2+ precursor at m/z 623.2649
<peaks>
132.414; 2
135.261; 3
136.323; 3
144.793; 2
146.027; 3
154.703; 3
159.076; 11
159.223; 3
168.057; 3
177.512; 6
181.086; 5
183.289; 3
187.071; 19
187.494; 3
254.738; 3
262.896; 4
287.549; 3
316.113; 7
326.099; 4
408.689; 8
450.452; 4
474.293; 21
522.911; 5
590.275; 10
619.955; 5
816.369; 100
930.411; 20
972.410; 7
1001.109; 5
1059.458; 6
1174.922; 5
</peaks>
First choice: DAENPEGEQEK (90%)
Modified residues: none
Cleavages seen: 4 of 10
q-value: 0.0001
Measured neutral mass: 1244.515 Da
Stretches of unproven order: D1-A2, P5-E6, G7-K11
Interpreted peaks: 590.275 y5; 816.369 y7 +PE; 408.689 y7^2; 930.411 y8 +N; 1059.458 y9 +E; 187.071 b2 +DA; 316.113 b3 +E; 159.076 a2

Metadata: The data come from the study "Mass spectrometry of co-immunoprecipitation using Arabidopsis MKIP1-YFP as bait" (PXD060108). The sample analysed here came from Arabidopsis thaliana. Digestion was done with trypsin. MS/MS acquired on Q Exactive. These are deconvoluted peaks, so an ion of higher charge, the precursor included, can appear at its 1+ m/z.